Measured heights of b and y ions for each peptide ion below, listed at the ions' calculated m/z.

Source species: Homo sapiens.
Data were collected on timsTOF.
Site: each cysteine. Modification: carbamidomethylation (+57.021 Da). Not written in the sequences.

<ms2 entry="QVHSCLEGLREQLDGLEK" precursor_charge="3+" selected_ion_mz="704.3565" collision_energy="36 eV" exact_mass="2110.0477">
<ions>
  <pt m_z="992.0018" relInt="0.35" assignment="y17 2+"/>
  <pt m_z="942.4677" relInt="0.54" assignment="y16 2+"/>
  <pt m_z="918.4571" relInt="0.52" assignment="b16 2+"/>
  <pt m_z="873.9382" relInt="0.57" assignment="y15 2+"/>
  <pt m_z="861.9150" relInt="0.83" assignment="b15 2+"/>
  <pt m_z="854.3825" relInt="0.25" assignment="b7"/>
  <pt m_z="833.4043" relInt="0.47" assignment="b14 2+"/>
  <pt m_z="830.4222" relInt="0.41" assignment="y14 2+"/>
  <pt m_z="802.4305" relInt="0.43" assignment="y7"/>
  <pt m_z="750.4069" relInt="0.33" assignment="y13 2+"/>
  <pt m_z="725.3399" relInt="0.33" assignment="b6"/>
  <pt m_z="719.3488" relInt="0.35" assignment="b12 2+"/>
  <pt m_z="629.3435" relInt="0.22" assignment="y11 2+"/>
  <pt m_z="561.2878" relInt="0.34" assignment="y5"/>
  <pt m_z="452.2252" relInt="0.25" assignment="b4"/>
  <pt m_z="446.2609" relInt="0.36" assignment="y4"/>
  <pt m_z="389.2395" relInt="1.00" assignment="y3"/>
  <pt m_z="365.1932" relInt="0.43" assignment="b3"/>
</ions>
</ms2>

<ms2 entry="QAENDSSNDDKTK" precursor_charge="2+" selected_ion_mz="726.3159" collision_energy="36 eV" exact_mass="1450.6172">
<ions>
  <pt m_z="1252.5288" relInt="0.25" assignment="y11"/>
  <pt m_z="1123.4862" relInt="0.36" assignment="y10"/>
  <pt m_z="1009.4432" relInt="1.00" assignment="y9"/>
  <pt m_z="894.4163" relInt="0.64" assignment="y8"/>
  <pt m_z="807.3843" relInt="0.71" assignment="y7"/>
  <pt m_z="720.3522" relInt="0.42" assignment="y6"/>
  <pt m_z="606.3093" relInt="0.27" assignment="y5"/>
  <pt m_z="558.2155" relInt="0.74" assignment="b5"/>
  <pt m_z="329.1456" relInt="0.70" assignment="b3"/>
</ions>
</ms2>

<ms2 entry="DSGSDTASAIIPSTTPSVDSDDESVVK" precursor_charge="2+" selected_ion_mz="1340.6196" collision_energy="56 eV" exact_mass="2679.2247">
<ions>
  <pt m_z="1662.7705" relInt="0.53" assignment="y16"/>
  <pt m_z="1478.6857" relInt="0.09" assignment="y14"/>
  <pt m_z="1377.6379" relInt="0.64" assignment="y13"/>
  <pt m_z="1202.5536" relInt="0.48" assignment="b13"/>
  <pt m_z="1115.5215" relInt="0.24" assignment="b12"/>
  <pt m_z="1018.4688" relInt="0.54" assignment="b11"/>
  <pt m_z="993.4371" relInt="0.42" assignment="y9"/>
  <pt m_z="905.3847" relInt="1.00" assignment="b10"/>
  <pt m_z="878.4102" relInt="0.34" assignment="y8"/>
  <pt m_z="792.3006" relInt="0.68" assignment="b9"/>
  <pt m_z="721.2635" relInt="0.79" assignment="b8"/>
  <pt m_z="634.2314" relInt="0.47" assignment="b7"/>
</ions>
</ms2>

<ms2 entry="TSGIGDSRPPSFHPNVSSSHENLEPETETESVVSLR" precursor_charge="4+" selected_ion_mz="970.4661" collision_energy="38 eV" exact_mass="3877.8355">
<ions>
  <pt m_z="1346.6798" relInt="0.53" assignment="y12"/>
  <pt m_z="1267.0887" relInt="0.82" assignment="b24 2+"/>
  <pt m_z="1024.4827" relInt="0.33" assignment="b20 2+"/>
  <pt m_z="789.4465" relInt="1.00" assignment="y7"/>
  <pt m_z="774.3741" relInt="0.08" assignment="b8"/>
  <pt m_z="673.8436" relInt="0.77" assignment="y12 2+"/>
  <pt m_z="660.4039" relInt="0.22" assignment="y6"/>
  <pt m_z="474.3035" relInt="0.77" assignment="y4"/>
  <pt m_z="375.2350" relInt="0.75" assignment="y3"/>
</ions>
</ms2>

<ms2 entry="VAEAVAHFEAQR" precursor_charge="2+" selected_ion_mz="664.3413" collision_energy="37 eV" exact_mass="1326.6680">
<ions>
  <pt m_z="1028.5272" relInt="0.21" assignment="y9"/>
  <pt m_z="957.4901" relInt="0.56" assignment="y8"/>
  <pt m_z="954.4680" relInt="0.36" assignment="b9"/>
  <pt m_z="858.4217" relInt="0.39" assignment="y7"/>
  <pt m_z="787.3846" relInt="0.39" assignment="y6"/>
  <pt m_z="650.3256" relInt="1.00" assignment="y5"/>
  <pt m_z="503.2572" relInt="0.33" assignment="y4"/>
  <pt m_z="470.2609" relInt="0.37" assignment="b5"/>
  <pt m_z="374.2146" relInt="0.62" assignment="y3"/>
  <pt m_z="371.1925" relInt="0.74" assignment="b4"/>
  <pt m_z="300.1554" relInt="0.78" assignment="b3"/>
</ions>
</ms2>

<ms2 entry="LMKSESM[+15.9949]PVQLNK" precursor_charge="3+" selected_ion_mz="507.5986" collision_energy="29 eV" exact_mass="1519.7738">
<ions>
  <pt m_z="1148.5616" relInt="0.46" assignment="y10"/>
  <pt m_z="638.8319" relInt="0.78" assignment="y11 2+"/>
  <pt m_z="630.8199" relInt="0.62" assignment="b11 2+"/>
  <pt m_z="589.3014" relInt="0.53" assignment="b5"/>
  <pt m_z="574.7844" relInt="1.00" assignment="y10 2+"/>
  <pt m_z="510.2487" relInt="0.44" assignment="b9 2+"/>
  <pt m_z="460.2588" relInt="0.62" assignment="b4"/>
  <pt m_z="373.2268" relInt="0.52" assignment="b3"/>
  <pt m_z="245.1318" relInt="0.39" assignment="b2"/>
</ions>
</ms2>